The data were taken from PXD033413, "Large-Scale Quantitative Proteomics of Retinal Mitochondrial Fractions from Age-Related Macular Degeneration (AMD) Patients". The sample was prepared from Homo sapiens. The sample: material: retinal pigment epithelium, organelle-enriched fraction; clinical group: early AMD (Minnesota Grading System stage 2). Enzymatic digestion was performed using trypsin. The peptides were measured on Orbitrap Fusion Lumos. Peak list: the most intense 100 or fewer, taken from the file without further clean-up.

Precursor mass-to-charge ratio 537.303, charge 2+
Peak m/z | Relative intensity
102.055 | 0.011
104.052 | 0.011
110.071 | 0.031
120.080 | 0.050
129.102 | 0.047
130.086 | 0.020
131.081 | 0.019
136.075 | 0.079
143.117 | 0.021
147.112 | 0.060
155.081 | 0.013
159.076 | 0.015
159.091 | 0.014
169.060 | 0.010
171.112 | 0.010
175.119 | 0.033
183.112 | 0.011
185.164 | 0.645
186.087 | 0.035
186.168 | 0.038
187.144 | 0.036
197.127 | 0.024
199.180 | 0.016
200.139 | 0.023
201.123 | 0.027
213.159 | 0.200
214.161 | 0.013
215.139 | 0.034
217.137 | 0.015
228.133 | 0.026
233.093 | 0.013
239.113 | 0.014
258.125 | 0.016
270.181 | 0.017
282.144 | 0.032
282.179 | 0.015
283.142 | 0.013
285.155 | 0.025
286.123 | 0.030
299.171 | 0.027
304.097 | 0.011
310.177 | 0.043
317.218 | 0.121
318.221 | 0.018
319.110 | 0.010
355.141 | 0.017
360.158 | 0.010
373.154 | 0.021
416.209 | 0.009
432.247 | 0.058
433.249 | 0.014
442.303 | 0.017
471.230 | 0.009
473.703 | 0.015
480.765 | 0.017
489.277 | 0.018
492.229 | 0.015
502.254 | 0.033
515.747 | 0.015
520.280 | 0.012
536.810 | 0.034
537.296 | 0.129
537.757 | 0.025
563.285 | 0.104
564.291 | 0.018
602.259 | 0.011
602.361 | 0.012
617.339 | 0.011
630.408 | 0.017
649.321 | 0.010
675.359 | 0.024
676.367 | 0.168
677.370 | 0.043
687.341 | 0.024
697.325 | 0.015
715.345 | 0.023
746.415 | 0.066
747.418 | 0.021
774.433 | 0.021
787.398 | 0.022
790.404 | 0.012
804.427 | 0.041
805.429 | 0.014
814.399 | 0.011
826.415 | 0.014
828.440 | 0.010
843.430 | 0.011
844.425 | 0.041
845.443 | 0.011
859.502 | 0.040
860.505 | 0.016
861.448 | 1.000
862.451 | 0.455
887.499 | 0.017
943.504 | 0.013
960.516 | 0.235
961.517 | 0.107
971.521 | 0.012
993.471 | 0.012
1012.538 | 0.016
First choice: IVGQLMDGLK (0.99)
PTMs: none
Share of listed intensity explained: 72%
Bonds covered: 8 of 9
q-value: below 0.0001
Source protein: Autotaxin (ENPP2, Q13822)
Neutral mass: 1072.591 Da
Annotation:
m/z 147.112: y1 +K
m/z 317.218: y3 +GL
m/z 432.247: y4 +D
m/z 563.285: y5 +M
m/z 282.144: y5(2+)
m/z 676.367: y6 +L
m/z 804.427: y7 +Q
m/z 861.448: y8 +G
m/z 960.516: y9 +V
m/z 480.765: y9(2+)
m/z 213.159: b2 +IV
m/z 270.181: b3 +G
m/z 129.102: y1-H2O
m/z 130.086: y1-NH3
m/z 787.398: y7-NH3
m/z 843.430: y8-H2O
m/z 844.425: y8-NH3
m/z 185.164: a2
m/z 143.117: int(GL-CO)
m/z 171.112: int(GL)
m/z 186.087: int(GQ)
m/z 285.155: int(VGQ)
m/z 299.171: int(GQL)
m/z 304.097: int(MDG)
m/z 360.158: int(LMD)
m/z 104.052: immonium M
m/z 186.168: a2+i
m/z 214.161: b2+i
m/z 318.221: y3+i
m/z 433.249: y4+i
m/z 564.291: y5+i
m/z 677.370: y6+i
m/z 805.429: y7+i
m/z 862.451: y8+i
m/z 961.517: y9+i